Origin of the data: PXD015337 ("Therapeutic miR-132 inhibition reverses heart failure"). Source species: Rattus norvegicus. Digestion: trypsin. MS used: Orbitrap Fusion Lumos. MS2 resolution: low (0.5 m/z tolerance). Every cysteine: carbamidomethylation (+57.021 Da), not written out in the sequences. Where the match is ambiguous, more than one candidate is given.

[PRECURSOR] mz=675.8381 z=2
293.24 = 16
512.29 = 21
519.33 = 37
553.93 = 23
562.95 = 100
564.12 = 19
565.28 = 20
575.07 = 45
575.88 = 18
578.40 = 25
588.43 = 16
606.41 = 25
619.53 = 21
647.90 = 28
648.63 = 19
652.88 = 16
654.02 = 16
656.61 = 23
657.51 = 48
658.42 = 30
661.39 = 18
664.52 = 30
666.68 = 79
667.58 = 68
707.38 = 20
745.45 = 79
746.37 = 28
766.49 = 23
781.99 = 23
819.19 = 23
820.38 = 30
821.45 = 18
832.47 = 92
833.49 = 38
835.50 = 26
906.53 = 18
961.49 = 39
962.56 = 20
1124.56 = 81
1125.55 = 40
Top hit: LLYESPEWASR
Confidence in the match: very high
Mods: none; Mass error: +0.1 ppm; Intensity explained: 55%
Annotated peaks: 519.33 [y4 or b4]; 553.93 [y9-H2O++]; 562.95 [y9++]; 578.40 [a5]; 588.43 [b5-H2O]; 606.41 [b5]; 619.53 [y10++]; 666.68 [p-H2O++]; 745.45 [y6]; 746.37 [y6 13C]; 832.47 [y7]; 833.49 [y7 13C]; 961.49 [y8]; 962.56 [y8 13C]; 1124.56 [y9]; 1125.55 [y9 13C]